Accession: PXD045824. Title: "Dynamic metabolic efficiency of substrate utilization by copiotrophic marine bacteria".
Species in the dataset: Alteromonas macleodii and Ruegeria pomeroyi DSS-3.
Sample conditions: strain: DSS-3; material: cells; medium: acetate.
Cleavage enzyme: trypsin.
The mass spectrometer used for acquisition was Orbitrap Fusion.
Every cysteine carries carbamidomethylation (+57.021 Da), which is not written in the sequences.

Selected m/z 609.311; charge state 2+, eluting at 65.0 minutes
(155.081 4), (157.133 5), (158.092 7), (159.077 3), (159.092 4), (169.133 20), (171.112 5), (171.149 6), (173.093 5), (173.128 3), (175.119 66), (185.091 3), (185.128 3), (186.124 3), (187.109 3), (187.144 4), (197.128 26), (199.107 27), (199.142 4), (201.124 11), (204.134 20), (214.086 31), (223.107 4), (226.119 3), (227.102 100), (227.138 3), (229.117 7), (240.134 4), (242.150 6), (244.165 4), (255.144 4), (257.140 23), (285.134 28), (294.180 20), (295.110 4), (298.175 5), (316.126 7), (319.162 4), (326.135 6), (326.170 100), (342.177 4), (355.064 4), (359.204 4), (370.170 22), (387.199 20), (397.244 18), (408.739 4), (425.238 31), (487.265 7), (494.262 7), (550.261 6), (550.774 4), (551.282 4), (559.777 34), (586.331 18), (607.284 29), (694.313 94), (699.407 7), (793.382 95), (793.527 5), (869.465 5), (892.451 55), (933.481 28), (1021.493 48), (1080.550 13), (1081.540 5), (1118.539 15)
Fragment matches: 175.119 y1 +R; 387.199 y3 +PD; 550.261 y4 +Y; 607.284 y5 +G; 694.313 y6 +S; 793.382 y7 +V; 892.451 y8 +V; 1021.493 y9 +E; 1118.539 y10 +P; 559.777 y10++; 197.128 b2 +VP; 326.170 b3 +E; 425.238 b4 +V; 158.092 y1-NH3; 370.170 y3-NH3; 550.774 y10-H2O++; 169.133 a2; 298.175 a3; 397.244 a4; 171.149 int VV-CO; 187.109 int VS; 199.107 int PE-CO; 199.142 int VV; 201.124 int EV-CO; 227.102 int PE; 229.117 int EV
Putative peptide: VPEVVSGYPDR
Est. probability: 99%
Other contenders: none close
Modifications: none
Share of listed intensity explained: 72%
Bond coverage: 9 of 10
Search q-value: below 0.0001
Residues whose order the peaks leave open: P9-D10